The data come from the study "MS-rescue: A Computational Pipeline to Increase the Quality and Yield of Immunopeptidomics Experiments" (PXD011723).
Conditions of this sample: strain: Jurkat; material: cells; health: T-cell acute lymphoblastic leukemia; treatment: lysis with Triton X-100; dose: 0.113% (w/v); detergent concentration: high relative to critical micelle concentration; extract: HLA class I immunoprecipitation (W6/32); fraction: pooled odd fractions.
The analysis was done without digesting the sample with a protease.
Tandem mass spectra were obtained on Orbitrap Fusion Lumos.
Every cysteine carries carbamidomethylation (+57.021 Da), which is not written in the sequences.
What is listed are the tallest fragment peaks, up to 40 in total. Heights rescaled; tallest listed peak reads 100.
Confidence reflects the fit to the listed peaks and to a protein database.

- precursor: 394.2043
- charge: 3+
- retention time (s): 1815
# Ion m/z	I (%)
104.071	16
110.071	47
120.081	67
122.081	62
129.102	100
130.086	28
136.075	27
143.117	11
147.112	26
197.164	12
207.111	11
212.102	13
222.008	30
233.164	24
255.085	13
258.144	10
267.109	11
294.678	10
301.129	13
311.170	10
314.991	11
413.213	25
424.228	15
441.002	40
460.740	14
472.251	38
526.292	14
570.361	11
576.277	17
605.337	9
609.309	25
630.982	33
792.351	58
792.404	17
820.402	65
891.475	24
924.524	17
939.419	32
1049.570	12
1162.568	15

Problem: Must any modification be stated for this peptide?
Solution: No.

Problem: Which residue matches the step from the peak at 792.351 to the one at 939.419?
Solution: The peaks are 147.068 apart, matching phenylalanine (F) with residue mass 147.068.

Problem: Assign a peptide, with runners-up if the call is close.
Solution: KLFSEYHEK
How sure: 99%

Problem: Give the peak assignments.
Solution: y1-H2O = 129.102, imm F = 120.081, y6 = 792.351, imm H = 110.071, y7 = 939.419, y1-NH3 = 130.086, imm Y = 136.075, y1 = 147.112, y3 = 413.213, y4 = 576.277, y3++ = 207.111, y2-H2O = 258.144